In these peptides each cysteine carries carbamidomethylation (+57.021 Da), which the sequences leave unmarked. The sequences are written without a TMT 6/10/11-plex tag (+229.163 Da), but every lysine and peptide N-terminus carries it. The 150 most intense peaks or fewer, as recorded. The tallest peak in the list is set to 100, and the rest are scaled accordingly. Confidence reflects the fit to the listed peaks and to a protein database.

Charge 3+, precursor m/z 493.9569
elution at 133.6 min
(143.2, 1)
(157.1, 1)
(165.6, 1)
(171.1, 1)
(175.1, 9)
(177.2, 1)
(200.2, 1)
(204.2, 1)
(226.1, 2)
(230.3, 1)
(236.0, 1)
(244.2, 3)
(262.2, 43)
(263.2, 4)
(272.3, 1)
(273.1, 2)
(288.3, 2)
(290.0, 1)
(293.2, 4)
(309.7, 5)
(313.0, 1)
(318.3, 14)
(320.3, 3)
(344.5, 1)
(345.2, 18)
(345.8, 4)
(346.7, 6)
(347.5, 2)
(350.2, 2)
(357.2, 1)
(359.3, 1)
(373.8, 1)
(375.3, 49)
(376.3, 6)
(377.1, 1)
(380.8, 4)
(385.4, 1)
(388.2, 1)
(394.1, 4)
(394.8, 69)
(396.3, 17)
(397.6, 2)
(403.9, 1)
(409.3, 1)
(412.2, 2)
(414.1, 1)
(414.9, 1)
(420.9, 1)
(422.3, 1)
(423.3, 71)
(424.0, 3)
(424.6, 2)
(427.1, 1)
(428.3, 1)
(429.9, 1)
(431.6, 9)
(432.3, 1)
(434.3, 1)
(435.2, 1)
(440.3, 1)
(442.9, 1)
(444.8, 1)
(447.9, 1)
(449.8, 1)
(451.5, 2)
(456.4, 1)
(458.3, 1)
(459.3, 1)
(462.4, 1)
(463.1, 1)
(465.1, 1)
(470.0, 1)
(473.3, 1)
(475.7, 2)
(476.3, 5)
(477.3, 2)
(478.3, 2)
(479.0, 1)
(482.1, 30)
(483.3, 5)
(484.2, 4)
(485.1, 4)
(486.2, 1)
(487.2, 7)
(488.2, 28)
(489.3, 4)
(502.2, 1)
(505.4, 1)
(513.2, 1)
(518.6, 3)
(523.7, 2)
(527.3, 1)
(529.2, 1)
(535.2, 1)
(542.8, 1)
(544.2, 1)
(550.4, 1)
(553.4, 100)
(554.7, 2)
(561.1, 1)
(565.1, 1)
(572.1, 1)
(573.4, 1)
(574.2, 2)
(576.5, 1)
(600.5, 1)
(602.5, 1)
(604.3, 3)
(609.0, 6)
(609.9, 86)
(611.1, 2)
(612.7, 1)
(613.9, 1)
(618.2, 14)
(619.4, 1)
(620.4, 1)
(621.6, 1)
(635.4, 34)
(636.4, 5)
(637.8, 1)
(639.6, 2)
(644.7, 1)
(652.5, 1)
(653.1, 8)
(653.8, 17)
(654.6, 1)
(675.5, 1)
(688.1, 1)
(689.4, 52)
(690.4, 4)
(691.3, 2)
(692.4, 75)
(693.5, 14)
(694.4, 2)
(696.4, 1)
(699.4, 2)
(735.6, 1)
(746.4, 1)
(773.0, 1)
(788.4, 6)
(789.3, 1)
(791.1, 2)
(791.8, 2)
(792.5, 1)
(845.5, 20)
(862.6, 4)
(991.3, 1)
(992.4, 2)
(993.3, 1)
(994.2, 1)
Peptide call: ASVMAVGFLLSR
Match confidence: 99%
Calculated monoisotopic mass: 1478.8482 Da
Precursor error: +0.4 ppm
Explained intensity: 75%
Backbone bonds with an ion: 9 of 11
Protein match: 26S proteasome non-ATPase regulatory subunit 1 B (PAPYR_5633, A0ABQ8UL47)
Location: 600-611
Identified fragments:
m/z 175.1: y1
m/z 262.2: y2
m/z 318.3: y5²⁺
m/z 345.2: b5²⁺
m/z 346.7: y6²⁺
m/z 375.3: y3
m/z 376.3: y3+i
m/z 394.8: b6²⁺
m/z 396.3: y7²⁺
m/z 423.3: b7²⁺
m/z 431.6: y8²⁺
m/z 487.2: b3
m/z 553.4: b9²⁺
m/z 609.9: b10²⁺
m/z 618.2: b4
m/z 619.4: b4+i
m/z 635.4: y5
m/z 636.4: y5+i
m/z 653.8: b11²⁺
m/z 689.4: b5
m/z 690.4: b5+i
m/z 692.4: y6
m/z 693.5: y6+i
m/z 788.4: b6
m/z 789.3: b6+i
m/z 845.5: b7
m/z 862.6: y8
m/z 992.4: b8
m/z 993.3: b8+i

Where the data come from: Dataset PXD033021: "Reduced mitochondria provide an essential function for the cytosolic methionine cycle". The analysed material came from Paratrimastix pyriformis. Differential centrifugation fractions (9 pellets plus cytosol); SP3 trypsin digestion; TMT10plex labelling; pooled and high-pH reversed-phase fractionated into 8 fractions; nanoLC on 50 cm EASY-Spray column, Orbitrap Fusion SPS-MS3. Conditions of this sample: material: cells; tmt channels: differential centrifugation subcellular fractions (LOPIT). The sample was digested using trypsin. Spectra from Orbitrap Fusion, fragmentation method CID. Fragment masses are of low resolution, good to about 0.5 m/z.